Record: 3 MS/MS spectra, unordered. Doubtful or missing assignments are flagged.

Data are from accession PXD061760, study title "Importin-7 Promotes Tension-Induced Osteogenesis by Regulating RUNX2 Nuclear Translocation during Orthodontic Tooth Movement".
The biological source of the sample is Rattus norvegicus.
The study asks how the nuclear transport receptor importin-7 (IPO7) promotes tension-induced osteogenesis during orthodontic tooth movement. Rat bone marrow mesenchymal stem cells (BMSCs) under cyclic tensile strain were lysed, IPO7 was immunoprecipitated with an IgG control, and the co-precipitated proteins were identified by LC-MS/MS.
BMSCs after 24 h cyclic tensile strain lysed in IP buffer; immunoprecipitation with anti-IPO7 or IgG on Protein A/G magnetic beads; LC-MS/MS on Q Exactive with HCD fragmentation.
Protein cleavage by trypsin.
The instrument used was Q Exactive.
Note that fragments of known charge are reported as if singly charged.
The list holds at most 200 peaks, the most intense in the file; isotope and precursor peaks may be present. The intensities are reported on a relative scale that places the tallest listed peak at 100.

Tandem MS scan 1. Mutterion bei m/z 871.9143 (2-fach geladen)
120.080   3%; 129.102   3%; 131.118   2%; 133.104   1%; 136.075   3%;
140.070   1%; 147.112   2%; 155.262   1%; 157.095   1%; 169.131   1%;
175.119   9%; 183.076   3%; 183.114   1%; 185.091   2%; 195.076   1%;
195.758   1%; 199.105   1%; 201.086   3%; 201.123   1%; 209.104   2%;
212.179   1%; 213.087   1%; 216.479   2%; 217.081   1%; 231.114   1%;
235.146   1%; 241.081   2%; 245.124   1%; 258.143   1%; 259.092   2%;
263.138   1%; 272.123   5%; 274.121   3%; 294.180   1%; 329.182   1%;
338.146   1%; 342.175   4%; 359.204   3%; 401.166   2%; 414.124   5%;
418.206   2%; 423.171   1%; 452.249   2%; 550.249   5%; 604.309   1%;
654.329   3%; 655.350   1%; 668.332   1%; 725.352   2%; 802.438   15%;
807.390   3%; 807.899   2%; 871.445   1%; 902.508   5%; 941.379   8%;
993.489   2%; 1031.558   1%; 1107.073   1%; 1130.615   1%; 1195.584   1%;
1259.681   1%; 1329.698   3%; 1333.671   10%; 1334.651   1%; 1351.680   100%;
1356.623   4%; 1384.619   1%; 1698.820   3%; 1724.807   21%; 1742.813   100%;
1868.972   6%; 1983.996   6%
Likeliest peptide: EFDPTITDGSLSVPSR with a sodium ion in place of a proton (+21.982 Da) (unlocalised)
Confidence: very low, 30%
Labelled peaks: 120.080 = F immonium, 175.119 = y1, 245.124 = y2-NH3, 342.175 = y3-NH3, 359.204 = y3, 414.124 = b3, 802.438 = y8, 941.379 = b8, 1329.698 = y13, 1356.623 = a13, 1384.619 = b13, 1742.813 = p

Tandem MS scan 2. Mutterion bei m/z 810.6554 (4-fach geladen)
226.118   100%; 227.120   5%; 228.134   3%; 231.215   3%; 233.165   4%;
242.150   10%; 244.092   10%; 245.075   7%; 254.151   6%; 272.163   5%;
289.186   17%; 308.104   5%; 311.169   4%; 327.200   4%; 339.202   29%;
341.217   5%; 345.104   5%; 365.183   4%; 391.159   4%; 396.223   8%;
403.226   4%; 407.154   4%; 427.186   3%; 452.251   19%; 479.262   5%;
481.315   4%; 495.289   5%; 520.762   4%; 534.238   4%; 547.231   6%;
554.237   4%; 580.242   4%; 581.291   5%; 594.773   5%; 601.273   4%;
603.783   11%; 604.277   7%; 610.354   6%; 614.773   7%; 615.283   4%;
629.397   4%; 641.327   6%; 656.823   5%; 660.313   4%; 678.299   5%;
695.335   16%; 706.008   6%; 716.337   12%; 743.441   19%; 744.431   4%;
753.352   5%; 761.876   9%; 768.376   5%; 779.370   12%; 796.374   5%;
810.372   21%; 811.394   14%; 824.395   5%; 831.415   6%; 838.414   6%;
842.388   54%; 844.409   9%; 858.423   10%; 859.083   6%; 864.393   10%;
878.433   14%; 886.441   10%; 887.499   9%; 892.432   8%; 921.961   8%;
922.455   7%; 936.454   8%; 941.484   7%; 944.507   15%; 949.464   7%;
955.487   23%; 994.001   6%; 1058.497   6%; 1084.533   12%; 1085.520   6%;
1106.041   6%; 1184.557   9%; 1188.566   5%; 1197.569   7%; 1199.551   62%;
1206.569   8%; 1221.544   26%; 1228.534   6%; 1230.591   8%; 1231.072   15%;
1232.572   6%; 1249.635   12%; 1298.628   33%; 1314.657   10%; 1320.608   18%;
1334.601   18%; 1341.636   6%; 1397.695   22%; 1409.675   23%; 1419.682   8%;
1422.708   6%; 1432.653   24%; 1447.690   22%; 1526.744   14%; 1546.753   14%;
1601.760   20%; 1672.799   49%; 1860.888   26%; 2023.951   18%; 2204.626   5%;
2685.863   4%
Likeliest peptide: GLPQLGTLGAGNHYAEIQVVDEIFNEYAAK with a sodium ion in place of a proton (+21.982 Da); the site is not settled
Confidence: fairly high, 90%
Labelled peaks: 242.150 = internal-LGA, 272.163 = y3-NH3, 289.186 = y3, 327.200 = internal-QVV, 339.202 = internal-LPQ, 341.217 = internal-IQV, 391.159 = internal-FNE, 396.223 = b4, 407.154 = internal-NEY, 452.251 = y4, 581.291 = y5, 610.354 = internal-PQLGTL, 678.299 = y6-NH3, 695.335 = y6, 824.395 = y7-H2O, 842.388 = y7, 858.423 = y23+++, 886.441 = y15-H2O++, 921.961 = b18++, 922.455 = b18++ isotope, 955.487 = y8, 1084.533 = y9, 1199.551 = y10, 1230.591 = y22++, 1298.628 = y11, 1397.695 = y12, 1422.708 = y26++, 1526.744 = y28-NH3++, 1601.760 = b16, 1860.888 = y16, 2023.951 = y17

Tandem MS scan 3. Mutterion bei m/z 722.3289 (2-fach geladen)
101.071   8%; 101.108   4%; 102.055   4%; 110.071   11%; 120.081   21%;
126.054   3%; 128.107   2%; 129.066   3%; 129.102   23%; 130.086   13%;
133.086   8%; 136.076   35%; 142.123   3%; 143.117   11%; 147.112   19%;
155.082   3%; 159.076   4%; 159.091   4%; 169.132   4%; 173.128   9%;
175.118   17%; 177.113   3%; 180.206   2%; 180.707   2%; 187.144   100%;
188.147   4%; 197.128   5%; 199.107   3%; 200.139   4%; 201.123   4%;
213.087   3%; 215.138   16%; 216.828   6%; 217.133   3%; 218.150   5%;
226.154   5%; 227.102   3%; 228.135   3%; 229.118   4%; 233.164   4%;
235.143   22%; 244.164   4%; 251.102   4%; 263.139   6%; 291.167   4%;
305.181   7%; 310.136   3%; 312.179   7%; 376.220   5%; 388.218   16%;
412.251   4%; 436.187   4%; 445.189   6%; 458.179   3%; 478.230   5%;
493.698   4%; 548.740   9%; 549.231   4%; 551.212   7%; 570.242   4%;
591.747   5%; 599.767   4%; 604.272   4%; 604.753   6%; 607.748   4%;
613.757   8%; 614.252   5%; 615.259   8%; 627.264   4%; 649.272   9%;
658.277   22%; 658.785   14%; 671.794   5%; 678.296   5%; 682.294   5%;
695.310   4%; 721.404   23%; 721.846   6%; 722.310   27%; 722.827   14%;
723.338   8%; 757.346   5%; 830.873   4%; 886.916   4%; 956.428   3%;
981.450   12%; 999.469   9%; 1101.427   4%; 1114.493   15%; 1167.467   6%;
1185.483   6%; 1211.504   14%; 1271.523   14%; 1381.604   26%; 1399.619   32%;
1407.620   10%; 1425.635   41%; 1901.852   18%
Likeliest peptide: TIDDLEETLASAK and a calcium ion in place of two protons (+37.947 Da), position not fixed by the fragments
Confidence: fairly high, 90%
Labelled peaks: 101.108 = K immonium, 102.055 = E immonium, 129.102 = y1-H2O, 130.086 = y1-NH3, 147.112 = y1, 187.144 = a2, 188.147 = a2 isotope, 197.128 = b2-H2O, 200.139 = y2-H2O, 201.123 = y2-NH3, 215.138 = b2, 218.150 = y2, 305.181 = y3, 376.220 = y4, 445.189 = b4, 548.740 = y10-H2O++, 549.231 = y10-NH3++, 615.259 = y11++, 671.794 = y12++, 757.346 = y7, 981.450 = y9-H2O, 999.469 = y9, 1114.493 = y10, 1211.504 = y11-H2O